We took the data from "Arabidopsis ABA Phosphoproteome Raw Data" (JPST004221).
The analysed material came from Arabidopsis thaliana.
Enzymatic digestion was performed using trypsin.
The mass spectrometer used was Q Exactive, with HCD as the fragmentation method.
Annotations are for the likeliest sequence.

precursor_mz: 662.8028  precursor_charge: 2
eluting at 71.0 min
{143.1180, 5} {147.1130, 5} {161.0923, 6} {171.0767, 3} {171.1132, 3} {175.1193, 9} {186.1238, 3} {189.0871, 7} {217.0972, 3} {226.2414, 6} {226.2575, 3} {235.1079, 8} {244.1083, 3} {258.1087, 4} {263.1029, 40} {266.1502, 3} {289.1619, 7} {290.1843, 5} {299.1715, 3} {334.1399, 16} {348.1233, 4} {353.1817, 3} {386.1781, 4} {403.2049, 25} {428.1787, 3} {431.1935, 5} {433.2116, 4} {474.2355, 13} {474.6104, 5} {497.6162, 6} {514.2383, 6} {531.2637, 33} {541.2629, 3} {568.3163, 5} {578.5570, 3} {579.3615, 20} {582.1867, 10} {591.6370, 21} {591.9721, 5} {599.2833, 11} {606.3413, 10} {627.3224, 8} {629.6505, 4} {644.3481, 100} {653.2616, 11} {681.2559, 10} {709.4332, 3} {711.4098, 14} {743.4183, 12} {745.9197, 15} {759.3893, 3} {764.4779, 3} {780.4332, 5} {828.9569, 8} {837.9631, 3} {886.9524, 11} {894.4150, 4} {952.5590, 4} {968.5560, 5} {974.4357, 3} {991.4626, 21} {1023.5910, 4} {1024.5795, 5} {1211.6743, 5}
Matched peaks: y1 (175.1193), a2 (235.1079), b2 (263.1029), y2 (289.1619), b3 (334.1399), internal-PC(+47.98)V (348.1233), y3-NH3 (386.1781), y3 (403.2049), b4 (431.1935), y4-NH3 (514.2383), y4 (531.2637), b5 (582.1867), y5-NH3 (627.3224), y5 (644.3481), a6 (653.2616), b6 (681.2559), y6 (743.4183), y7 (894.4150), y8-NH3 (974.4357), y8 (991.4626)
Peptide call: FDAPC(+47.98)VLQNNR
Estimated confidence: strong
Elemental formula: C54H85N17O20S; Calculated monoisotopic mass: 1323.5877 Da; Precursor error: +2.5 ppm; Bond coverage: 9 of 10; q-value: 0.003